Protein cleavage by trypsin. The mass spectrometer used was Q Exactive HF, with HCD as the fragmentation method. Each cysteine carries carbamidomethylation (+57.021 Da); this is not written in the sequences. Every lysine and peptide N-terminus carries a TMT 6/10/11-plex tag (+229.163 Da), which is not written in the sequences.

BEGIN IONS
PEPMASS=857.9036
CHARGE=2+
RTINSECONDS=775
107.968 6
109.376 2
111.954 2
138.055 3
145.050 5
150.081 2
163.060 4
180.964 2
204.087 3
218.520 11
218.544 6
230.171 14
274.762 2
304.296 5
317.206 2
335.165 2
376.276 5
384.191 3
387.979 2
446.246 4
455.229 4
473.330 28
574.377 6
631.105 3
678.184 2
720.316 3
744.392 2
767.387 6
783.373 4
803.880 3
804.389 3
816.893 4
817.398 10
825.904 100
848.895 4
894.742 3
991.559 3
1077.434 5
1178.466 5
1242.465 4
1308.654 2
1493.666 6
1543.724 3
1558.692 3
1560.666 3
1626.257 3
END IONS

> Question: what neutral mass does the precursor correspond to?
1713.793 Da, which is the difference m/z − 1.00728 multiplied by 2.

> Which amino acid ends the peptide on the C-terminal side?
Residue: lysine (K).

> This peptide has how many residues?
10 amino acid residues.

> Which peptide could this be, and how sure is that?
SECNM[Oxidation]CNTPK
Certainty: 0.99
Also possible: none in contention

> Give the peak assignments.
230.171 (intact tag), 317.206 (b1), 376.276 (y1), 446.246 (b2), 473.330 (y2), 574.377 (y3), 720.316 (b4), 825.904 (parent-CH4SO²⁺), 848.895 (parent-H2O²⁺), 1077.434 (b7-CH4SO)

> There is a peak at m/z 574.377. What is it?
m/z 574.377 is y3: the last 3 residues (TPK), charge 1+.

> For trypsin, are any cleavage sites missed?
No missed sites.

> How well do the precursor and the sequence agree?
Taking 857.9018 as the calculated m/z, the error equals +2.1 ppm.